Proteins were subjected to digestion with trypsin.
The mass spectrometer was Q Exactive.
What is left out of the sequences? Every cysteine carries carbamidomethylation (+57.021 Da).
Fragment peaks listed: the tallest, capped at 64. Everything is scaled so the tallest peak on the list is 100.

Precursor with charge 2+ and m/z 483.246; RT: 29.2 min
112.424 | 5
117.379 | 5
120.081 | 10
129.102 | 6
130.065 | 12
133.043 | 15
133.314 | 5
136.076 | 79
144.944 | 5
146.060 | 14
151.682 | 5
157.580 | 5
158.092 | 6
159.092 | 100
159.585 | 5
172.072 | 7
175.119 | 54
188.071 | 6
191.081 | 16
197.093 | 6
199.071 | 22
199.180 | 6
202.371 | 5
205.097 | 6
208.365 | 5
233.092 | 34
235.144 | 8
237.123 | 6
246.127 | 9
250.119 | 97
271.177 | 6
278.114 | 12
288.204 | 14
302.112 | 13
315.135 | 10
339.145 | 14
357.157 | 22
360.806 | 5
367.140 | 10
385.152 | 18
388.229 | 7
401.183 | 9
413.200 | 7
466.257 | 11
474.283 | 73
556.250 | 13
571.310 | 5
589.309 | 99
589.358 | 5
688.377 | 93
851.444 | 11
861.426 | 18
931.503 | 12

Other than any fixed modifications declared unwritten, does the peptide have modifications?
No, nothing to report.

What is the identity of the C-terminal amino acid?
Arginine (R).

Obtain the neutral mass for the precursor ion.
That works out to 964.477 Da: (m/z − 1.00728) × 2.

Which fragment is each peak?
175.12  y(1) +R
288.20  y(2) +I
474.28  y(3) +W
589.31  y(4) +D
688.38  y(5) +V
851.44  y(6) +Y
278.11  b(2) +NY
158.09  y(1)-17
271.18  y(2)-17
250.12  a(2)
302.11  int DW
401.18  int VDW
136.08  immonium Y
159.09  immonium W

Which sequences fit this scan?
* NYVDWIR, 99%

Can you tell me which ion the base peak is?
The identity of the m/z 159.092 peak is immonium W: the immonium ion of tryptophan.

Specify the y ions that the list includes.
y1, y2, y3, y4, y5 and y6.

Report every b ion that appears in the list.
b2.